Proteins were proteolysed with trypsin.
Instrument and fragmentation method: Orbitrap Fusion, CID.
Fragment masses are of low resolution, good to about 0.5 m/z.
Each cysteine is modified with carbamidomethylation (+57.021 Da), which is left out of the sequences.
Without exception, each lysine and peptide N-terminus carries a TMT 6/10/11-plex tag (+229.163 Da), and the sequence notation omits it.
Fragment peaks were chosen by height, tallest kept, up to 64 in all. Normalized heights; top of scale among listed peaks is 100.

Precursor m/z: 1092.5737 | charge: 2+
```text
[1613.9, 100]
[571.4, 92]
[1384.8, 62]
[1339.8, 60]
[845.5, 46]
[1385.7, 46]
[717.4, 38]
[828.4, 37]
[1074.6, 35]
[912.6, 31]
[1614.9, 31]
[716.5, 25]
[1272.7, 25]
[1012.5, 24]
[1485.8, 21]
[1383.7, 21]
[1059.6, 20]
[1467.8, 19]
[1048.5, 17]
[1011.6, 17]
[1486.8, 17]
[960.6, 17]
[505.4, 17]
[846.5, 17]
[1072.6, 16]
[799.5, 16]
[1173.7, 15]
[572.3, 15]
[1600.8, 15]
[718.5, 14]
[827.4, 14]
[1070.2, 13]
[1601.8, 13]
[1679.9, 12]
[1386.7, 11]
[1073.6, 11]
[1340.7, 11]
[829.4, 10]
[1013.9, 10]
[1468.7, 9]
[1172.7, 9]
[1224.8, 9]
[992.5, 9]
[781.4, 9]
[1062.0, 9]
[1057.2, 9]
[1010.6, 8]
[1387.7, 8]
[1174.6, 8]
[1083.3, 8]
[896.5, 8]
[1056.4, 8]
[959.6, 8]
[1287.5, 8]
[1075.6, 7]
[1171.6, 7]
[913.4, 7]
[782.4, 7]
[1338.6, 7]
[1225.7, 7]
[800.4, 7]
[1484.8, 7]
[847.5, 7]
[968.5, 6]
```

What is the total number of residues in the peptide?
15 residues in total.

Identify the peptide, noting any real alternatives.
LLDPEDVNVDQPDEK
Conf.: high

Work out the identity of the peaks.
y12 at 1613.9 | b3 at 571.4 | b10 at 1339.8 | y5 at 845.5 | y4 at 717.4 | y5-NH3 at 828.4 | b6 at 912.6 | y12 isotope at 1614.9 | y9 at 1272.7 | y7 at 1059.6 | b11 at 1467.8 | b7 at 1011.6 | y6 at 960.6 | y2 at 505.4 | y5 isotope at 846.5 | y8 at 1173.7 | b3 isotope at 572.3 | y4 isotope at 718.5 | y5-H2O at 827.4 | b13 at 1679.9 | b10 isotope at 1340.7 | y5-NH3 isotope at 829.4 | b11 isotope at 1468.7 | b9 at 1224.8 | y10 at 1387.7 | y8 isotope at 1174.6 | b6 isotope at 913.4 | b9 isotope at 1225.7

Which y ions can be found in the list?
y2, y4, y5, y6, y7, y8, y9, y10 and y12.

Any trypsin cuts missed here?
No site was missed.

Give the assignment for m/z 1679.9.
m/z 1679.9: b13, the first 13 residues (LLDPEDVNVDQPD), charge 1+.